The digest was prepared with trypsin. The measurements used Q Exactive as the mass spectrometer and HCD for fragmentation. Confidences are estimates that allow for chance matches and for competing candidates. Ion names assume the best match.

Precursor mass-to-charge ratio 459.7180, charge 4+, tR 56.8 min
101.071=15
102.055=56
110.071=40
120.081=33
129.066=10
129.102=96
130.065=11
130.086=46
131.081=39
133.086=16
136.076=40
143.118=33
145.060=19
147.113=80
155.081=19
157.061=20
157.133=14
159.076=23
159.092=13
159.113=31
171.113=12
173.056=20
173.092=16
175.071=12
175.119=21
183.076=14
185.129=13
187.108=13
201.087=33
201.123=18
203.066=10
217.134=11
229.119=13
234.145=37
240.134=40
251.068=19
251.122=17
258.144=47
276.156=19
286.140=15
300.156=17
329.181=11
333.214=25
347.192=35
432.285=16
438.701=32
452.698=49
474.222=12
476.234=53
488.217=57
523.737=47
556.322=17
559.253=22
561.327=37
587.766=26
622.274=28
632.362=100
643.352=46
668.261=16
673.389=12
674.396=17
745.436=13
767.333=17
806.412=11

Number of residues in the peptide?
Number of residues: 18.

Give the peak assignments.
- immonium Q, 101.071
- immonium E, 102.055
- immonium H, 110.071
- y1-H2O, 129.102
- y1-NH3, 130.086
- a2, 131.081
- y1, 147.113
- b2, 159.076
- y2-H2O, 258.144
- y2, 276.156
- int. VEA, 300.156
- y3-H2O, 329.181
- y3, 347.192
- b8^2, 452.698
- y4, 476.234
- b9^2, 488.217
- b10^2, 523.737
- b11^2, 559.253
- b12^2, 587.766
- b13-H2O^2, 622.274
- b6, 668.261
- b7, 767.333

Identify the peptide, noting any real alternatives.
SAEQHDVHAAAGSVEAEK, 0.99

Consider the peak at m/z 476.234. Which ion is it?
The identity of the m/z 476.234 peak is y4: the last 4 residues (EAEK), charge 1+.